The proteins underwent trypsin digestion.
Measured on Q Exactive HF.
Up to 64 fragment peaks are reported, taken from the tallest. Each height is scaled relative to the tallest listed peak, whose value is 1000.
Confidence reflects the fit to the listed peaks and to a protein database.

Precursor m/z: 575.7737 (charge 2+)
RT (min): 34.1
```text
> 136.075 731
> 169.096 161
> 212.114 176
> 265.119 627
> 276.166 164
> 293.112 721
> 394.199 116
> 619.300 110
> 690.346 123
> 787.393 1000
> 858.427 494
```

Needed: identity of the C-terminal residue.
R = arginine.

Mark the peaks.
{"Y immonium": 136.075, "internal AP": 169.096, "a2": 265.119, "y2": 276.166, "b2": 293.112, "y7^2": 394.199, "y5": 619.300, "y6": 690.346, "y7": 787.393, "y8": 858.427}

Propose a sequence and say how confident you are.
YEAPAVDETR
Confidence in the match: confident

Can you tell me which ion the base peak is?
The m/z 787.393 peak is y7, meaning the last 7 residues (PAVDETR), charge 1+.

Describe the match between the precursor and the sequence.
Referenced to the computed m/z of 575.7724, the error is +2.3 ppm.